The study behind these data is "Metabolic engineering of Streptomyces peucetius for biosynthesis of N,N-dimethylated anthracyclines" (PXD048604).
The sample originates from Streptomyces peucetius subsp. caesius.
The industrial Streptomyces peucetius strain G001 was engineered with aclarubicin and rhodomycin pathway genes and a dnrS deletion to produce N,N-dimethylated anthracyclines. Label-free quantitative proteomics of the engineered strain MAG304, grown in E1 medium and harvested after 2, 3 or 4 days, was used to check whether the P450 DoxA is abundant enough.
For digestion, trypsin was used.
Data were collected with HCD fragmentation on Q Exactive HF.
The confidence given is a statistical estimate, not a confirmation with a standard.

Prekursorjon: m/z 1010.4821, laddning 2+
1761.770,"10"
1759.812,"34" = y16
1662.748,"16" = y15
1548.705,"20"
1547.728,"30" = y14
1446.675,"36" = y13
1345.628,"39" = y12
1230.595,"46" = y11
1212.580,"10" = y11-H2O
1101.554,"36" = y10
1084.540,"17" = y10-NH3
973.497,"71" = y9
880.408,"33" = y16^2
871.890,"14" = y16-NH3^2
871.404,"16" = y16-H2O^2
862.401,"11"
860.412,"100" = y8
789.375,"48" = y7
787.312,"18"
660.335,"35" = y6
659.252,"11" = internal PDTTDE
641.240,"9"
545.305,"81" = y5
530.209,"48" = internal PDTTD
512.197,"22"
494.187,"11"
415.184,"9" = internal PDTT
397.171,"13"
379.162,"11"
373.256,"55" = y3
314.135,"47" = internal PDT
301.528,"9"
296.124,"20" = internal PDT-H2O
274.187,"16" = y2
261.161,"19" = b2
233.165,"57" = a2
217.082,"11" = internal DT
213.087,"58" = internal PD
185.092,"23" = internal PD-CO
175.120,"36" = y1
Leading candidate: FLPDTTDEQLAEDGDVVR
Probability: 99%
Mass error: +3.2 ppm
Cleavages seen: 15 of 17
Neutral mass: 2018.950 Da
Residues the ladder does not order: F1-L2, G14-D15